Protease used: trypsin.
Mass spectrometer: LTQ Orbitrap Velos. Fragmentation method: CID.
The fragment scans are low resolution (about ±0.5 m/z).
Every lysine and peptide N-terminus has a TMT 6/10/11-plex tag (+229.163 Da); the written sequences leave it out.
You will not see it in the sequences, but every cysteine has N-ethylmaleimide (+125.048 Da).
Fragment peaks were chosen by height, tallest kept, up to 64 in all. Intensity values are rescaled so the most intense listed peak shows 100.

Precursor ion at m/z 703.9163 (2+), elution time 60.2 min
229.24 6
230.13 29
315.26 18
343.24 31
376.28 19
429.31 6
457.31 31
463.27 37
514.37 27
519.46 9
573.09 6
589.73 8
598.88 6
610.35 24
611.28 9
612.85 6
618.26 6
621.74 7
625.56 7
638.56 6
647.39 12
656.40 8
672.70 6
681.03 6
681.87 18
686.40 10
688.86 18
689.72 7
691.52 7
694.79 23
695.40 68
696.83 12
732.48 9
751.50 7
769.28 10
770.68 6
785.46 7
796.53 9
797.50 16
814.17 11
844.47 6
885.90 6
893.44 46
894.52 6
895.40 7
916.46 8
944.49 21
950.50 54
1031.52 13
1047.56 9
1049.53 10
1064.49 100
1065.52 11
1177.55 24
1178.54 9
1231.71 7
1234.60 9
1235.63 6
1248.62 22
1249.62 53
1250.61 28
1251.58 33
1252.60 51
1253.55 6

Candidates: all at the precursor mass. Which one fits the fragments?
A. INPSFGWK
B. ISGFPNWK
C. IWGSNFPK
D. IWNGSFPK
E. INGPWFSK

E, which is INGPWFSK. Counting the matched b and y ions gives 6 for A, 4 for B, 4 for C, 4 for D and 13 for E.

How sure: confident, 99%
Ion assignments:
| m/z | ion |
|---|---|
| 315.26 | a1 |
| 343.24 | b1 |
| 376.28 | y1 |
| 429.31 | a2 |
| 457.31 | b2 |
| 463.27 | y2 |
| 514.37 | b3 |
| 610.35 | y3 |
| 694.79 | precursor-H2O++ |
| 796.53 | y4 |
| 797.50 | b5 |
| 893.44 | y5 |
| 894.52 | y5 iso1 |
| 916.46 | a6 |
| 944.49 | b6 |
| 950.50 | y6 |
| 1031.52 | b7 |
| 1047.56 | y7-NH3 |
| 1064.49 | y7 |
| 1065.52 | y7 iso1 |